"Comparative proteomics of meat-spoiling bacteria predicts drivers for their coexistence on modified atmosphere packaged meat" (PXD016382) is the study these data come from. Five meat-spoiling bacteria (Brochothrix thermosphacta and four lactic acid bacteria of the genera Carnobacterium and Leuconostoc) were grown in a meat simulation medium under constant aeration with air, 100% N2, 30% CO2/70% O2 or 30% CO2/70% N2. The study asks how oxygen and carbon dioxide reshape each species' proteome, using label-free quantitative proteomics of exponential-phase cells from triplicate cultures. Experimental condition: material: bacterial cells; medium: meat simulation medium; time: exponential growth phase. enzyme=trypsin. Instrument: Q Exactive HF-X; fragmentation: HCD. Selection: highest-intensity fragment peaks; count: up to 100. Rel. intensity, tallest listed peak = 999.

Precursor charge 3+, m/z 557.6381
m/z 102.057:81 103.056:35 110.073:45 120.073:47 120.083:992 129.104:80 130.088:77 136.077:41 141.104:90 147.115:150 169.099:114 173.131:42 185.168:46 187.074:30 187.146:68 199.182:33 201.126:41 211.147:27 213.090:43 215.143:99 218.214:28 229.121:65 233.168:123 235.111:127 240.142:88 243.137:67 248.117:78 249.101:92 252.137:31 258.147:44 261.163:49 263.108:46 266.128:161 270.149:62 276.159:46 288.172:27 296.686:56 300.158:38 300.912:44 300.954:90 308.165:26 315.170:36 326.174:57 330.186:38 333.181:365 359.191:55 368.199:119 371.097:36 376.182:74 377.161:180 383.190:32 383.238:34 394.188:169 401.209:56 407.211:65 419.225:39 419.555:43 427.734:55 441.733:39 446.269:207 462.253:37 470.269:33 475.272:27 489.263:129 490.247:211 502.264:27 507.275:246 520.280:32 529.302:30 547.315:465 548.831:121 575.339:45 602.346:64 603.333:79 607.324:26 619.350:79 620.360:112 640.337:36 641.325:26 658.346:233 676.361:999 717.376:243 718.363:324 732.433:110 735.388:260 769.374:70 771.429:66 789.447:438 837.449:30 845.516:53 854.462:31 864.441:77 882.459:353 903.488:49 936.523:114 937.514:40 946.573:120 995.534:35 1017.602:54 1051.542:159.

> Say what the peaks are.
y6+ 676.36, immonium F 120.08, y5+ 547.32, y7+ 789.45, y3+ 333.18, b7+ 882.46, b6-NH3+ 718.36, b6+ 735.39, b4+ 507.28, b6-H2O+ 717.38, y6-H2O+ 658.35, b4-NH3+ 490.25, y4+ 446.27, b3-NH3+ 377.16, b3+ 394.19, b2+ 266.13, y9+ 1051.54, y1+ 147.12, b4-H2O+ 489.26, int(DF-CO) 235.11, int(FL-CO) 233.17, b6++ 368.20, y8+ 936.52, b5+ 620.36, int(TL) 215.14, b2-NH3+ 249.10, immonium E 102.06, y1-H2O+ 129.10, b5-NH3+ 603.33, b2-H2O+ 248.12, y1-NH3+ 130.09, b7-H2O+ 864.44, b3-H2O+ 376.18, int(TL-CO) 187.15, int(LE) 243.14, y7-H2O+ 771.43, int(LD) 229.12, b5-H2O+ 602.35, int(ETLG) 401.21, b6-H2O++ 359.19, int(FL) 261.16, y2+ 276.16, int(DF) 263.11, immonium H 110.07, y2-H2O+ 258.15, int(LD-CO) 201.13, b7++ 441.73, int(LGE) 300.16, y3-H2O+ 315.17, int(QLLD) 470.27, a7+ 854.46, y5-H2O+ 529.30, int(GE) 187.07

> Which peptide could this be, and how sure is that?
1. QHQLLDFLETLGEK | high

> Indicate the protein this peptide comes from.
Replication restart protein PriA (priA, A0A2R8A0P2, Carnobacterium divergens), residues 203 to 216.

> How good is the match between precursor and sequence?
With a calculated m/z of 557.6298, the error comes to +14.9 ppm.

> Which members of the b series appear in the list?
b2, b3, b4, b5, b6 and b7.

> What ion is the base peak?
Assignment for m/z 676.361: y6+, i.e. the last 6 residues (ETLGEK), charge 1+.